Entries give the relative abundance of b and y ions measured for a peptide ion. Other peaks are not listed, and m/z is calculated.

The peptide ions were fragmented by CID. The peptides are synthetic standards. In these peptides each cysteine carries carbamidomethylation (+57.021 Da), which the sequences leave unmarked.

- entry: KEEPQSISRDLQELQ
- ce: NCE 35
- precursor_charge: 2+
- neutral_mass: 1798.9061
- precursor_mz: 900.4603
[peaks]
258.145   1 = b2
260.160   1 = y2
387.187   4 = b3
389.203   1 = y3
450.227   1 = b8²⁺
451.241   1 = y7²⁺
484.240   2 = b4
517.262   1 = y4
528.278   1 = b9²⁺
551.299   1 = y9²⁺
585.791   1 = b10²⁺
612.299   2 = b5
630.346   3 = y5
642.333   4 = b11²⁺
699.331   2 = b6
706.362   11 = b12²⁺
707.370   4 = y12²⁺
745.373   1 = y6
770.884   25 = b13²⁺
812.415   7 = b7
827.426   100 = b14²⁺
836.413   6 = y14²⁺
899.447   1 = b8
901.474   1 = y7
988.506   18 = y8
1055.548   4 = b9
1101.590   5 = y9
1170.575   17 = b10
1188.622   8 = y10
1283.659   11 = b11
1316.680   1 = y11
1411.718   6 = b12
1413.733   30 = y12
1540.760   3 = b13
1542.776   5 = y13
1653.844   3 = b14
1671.818   2 = y14

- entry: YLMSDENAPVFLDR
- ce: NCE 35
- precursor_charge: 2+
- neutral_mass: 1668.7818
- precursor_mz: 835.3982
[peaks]
277.155   6 = b2
290.146   6 = y2
403.230   11 = y3
408.195   3 = b3
409.232   1 = y7²⁺
466.253   1 = y8²⁺
495.227   2 = b4
550.298   28 = y4
588.288   1 = y10²⁺
610.254   6 = b5
649.367   3 = y5
697.324   32 = y12²⁺
739.297   5 = b6
746.420   100 = y6
753.867   3 = y13²⁺
817.457   31 = y7
853.340   4 = b7
924.377   27 = b8
931.500   26 = y8
1021.430   1 = b9
1060.542   18 = y9
1120.498   11 = b10
1175.569   15 = y10
1262.601   30 = y11
1267.566   6 = b11
1380.650   7 = b12
1393.642   14 = y12
1495.677   3 = b13
1506.726   1 = y13

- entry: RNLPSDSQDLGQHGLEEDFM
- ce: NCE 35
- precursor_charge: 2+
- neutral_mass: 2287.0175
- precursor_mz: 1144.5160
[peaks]
384.235   3 = b3
412.154   1 = y3
481.288   1 = b4
541.196   1 = y4
563.778   1 = b10²⁺
568.320   2 = b5
656.318   1 = b12²⁺
670.239   1 = y5
683.347   44 = b6
724.847   4 = b13²⁺
753.358   9 = b14²⁺
770.379   3 = b7
783.323   1 = y6
803.346   1 = y14²⁺
809.900   11 = b15²⁺
840.344   2 = y7
860.860   1 = y15²⁺
874.422   22 = b16²⁺
898.438   8 = b8
904.376   1 = y16²⁺
938.943   27 = b17²⁺
952.902   1 = y17²⁺
977.403   25 = y8
996.456   100 = b18²⁺
1009.444   1 = y18²⁺
1013.465   48 = b9
1066.465   1 = y19²⁺
1069.990   43 = b19²⁺
1105.462   5 = y9
1126.549   19 = b10
1162.483   10 = y10
1183.570   4 = b11
1275.567   31 = y11
1311.629   23 = b12
1390.594   5 = y12
1448.688   17 = b13
1505.709   3 = b14
1518.653   1 = y13
1605.685   33 = y14
1618.793   4 = b15
1720.712   2 = y15
1747.836   1 = b16
1904.797   3 = y17

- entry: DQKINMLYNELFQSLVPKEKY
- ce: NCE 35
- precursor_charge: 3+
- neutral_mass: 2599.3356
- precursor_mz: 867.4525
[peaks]
243.140   1 = b4²⁺
244.093   1 = b2
284.160   1 = y4²⁺
310.176   3 = y2
372.188   3 = b3
382.221   2 = y6²⁺
422.223   2 = b7²⁺
438.763   1 = y7²⁺
439.219   7 = y3
482.279   4 = y8²⁺
485.272   11 = b4
546.308   5 = y9²⁺
567.314   5 = y4
599.315   11 = b5
619.843   2 = y10²⁺
625.298   7 = b10²⁺
664.366   100 = y5
676.385   11 = y11²⁺
681.840   8 = b11²⁺
730.355   13 = b6
755.374   8 = b12²⁺
763.435   27 = y6
797.927   7 = y13²⁺
819.403   7 = b13²⁺
843.439   13 = b7
876.519   4 = y7
879.459   6 = y14²⁺
919.461   5 = b15²⁺
963.551   18 = y8
968.995   20 = b16²⁺
1001.521   12 = y16²⁺
1006.503   14 = b8
1017.522   2 = b17²⁺
1058.543   46 = y17²⁺
1081.569   5 = b18²⁺
1091.609   12 = y9
1115.085   39 = y18²⁺
1120.546   4 = b9
1146.091   17 = b19²⁺
1179.132   26 = y19²⁺
1238.678   11 = y10
1243.162   1 = y20²⁺
1249.588   7 = b10
1351.762   3 = y11
1362.672   6 = b11
1480.805   1 = y12
1509.741   4 = b12
1594.848   1 = y13
1637.799   1 = b13
1870.995   1 = y15
1936.984   3 = b16

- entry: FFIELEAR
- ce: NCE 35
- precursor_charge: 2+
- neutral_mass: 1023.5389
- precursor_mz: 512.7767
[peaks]
175.119   1 = y1
246.156   6 = y2
295.144   44 = b2
309.166   1 = y5²⁺
365.708   6 = y6²⁺
375.199   12 = y3
408.228   11 = b3
439.243   2 = y7²⁺
488.283   18 = y4
537.271   8 = b4
617.325   41 = y5
650.355   6 = b5
730.409   100 = y6
779.397   4 = b6
850.435   2 = b7
877.478   3 = y7

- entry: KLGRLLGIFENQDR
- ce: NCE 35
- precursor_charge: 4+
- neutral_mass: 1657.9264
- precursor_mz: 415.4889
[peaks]
121.597   1 = b2²⁺
145.577   1 = y2²⁺
150.108   1 = b3²⁺
152.441   1 = b4³⁺
175.119   3 = y1
190.136   1 = b5³⁺
209.606   1 = y3²⁺
242.186   1 = b2
246.838   1 = b7³⁺
266.627   6 = y4²⁺
284.532   1 = b8³⁺
284.700   1 = b5²⁺
290.146   12 = y2
299.208   1 = b3
331.149   1 = y5²⁺
333.555   4 = b9³⁺
341.242   1 = b6²⁺
414.584   1 = b11³⁺
418.204   4 = y3
426.295   100 = b8²⁺
454.249   1 = y11³⁺
455.309   1 = b4
457.270   15 = b12³⁺
473.256   1 = y12³⁺
489.736   1 = y8²⁺
495.612   2 = b13³⁺
510.951   1 = y13³⁺
532.247   11 = y4
546.278   1 = y9²⁺
564.350   17 = b10²⁺
568.393   1 = b5
621.372   4 = b11²⁺
661.290   1 = y5
681.477   1 = b6
685.401   1 = b12²⁺
709.381   1 = y12²⁺
738.498   1 = b7
808.358   1 = y6
851.583   1 = b8
998.651   1 = b9

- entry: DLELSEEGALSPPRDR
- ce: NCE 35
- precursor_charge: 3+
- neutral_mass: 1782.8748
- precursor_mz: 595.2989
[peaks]
175.119   1 = y1
229.118   14 = b2
272.154   1 = y4²⁺
290.146   1 = y2
320.680   16 = y5²⁺
358.161   15 = b3
364.196   8 = y6²⁺
420.738   5 = y7²⁺
446.247   1 = y3
456.257   1 = y8²⁺
471.245   8 = b4
484.767   8 = y9²⁺
543.300   1 = y4
549.289   11 = y10²⁺
558.277   5 = b5
613.810   10 = y11²⁺
640.353   1 = y5
657.326   58 = y12²⁺
687.320   2 = b6
713.868   71 = y13²⁺
727.385   2 = y6
778.389   100 = y14²⁺
805.389   2 = b15²⁺
816.362   3 = b7
840.469   1 = y7
873.384   1 = b8
911.506   1 = y8
944.421   2 = b9
1057.505   1 = b10
1144.537   5 = b11
1226.612   1 = y11

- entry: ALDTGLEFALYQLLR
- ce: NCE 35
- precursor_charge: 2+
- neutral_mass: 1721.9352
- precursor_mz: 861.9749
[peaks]
288.203   14 = y2
300.155   2 = b3
401.203   22 = b4
401.287   22 = y3
458.225   6 = b5
512.303   5 = y8²⁺
529.346   53 = y4
571.309   14 = b6
633.366   2 = y10²⁺
661.877   2 = y11²⁺
692.409   100 = y5
700.351   25 = b7
712.401   7 = y12²⁺
769.914   4 = y13²⁺
805.493   71 = y6
826.456   4 = y14²⁺
847.420   23 = b8
876.530   62 = y7
918.457   38 = b9
1023.599   78 = y8
1031.541   50 = b10
1152.641   56 = y9
1194.604   34 = b11
1265.725   12 = y10
1322.663   31 = b12
1322.747   31 = y11
1423.794   5 = y12
1435.747   29 = b13
1538.821   2 = y13
1548.831   33 = b14

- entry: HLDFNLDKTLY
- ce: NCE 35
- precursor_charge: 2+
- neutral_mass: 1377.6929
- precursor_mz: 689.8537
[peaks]
251.150   23 = b2
295.165   5 = y2
366.177   8 = b3
370.690   1 = b6²⁺
396.213   2 = y3
428.203   1 = b7²⁺
492.251   3 = b8²⁺
507.269   1 = y8²⁺
513.246   8 = b4
524.308   23 = y4
542.775   28 = b9²⁺
599.317   100 = b10²⁺
621.324   2 = y10²⁺
627.289   13 = b5
639.335   9 = y5
740.373   32 = b6
752.419   3 = y6
855.400   43 = b7
866.462   5 = y7
983.495   36 = b8
1013.530   13 = y8
1084.542   6 = b9
1128.557   33 = y9
1197.626   3 = b10
1241.641   7 = y10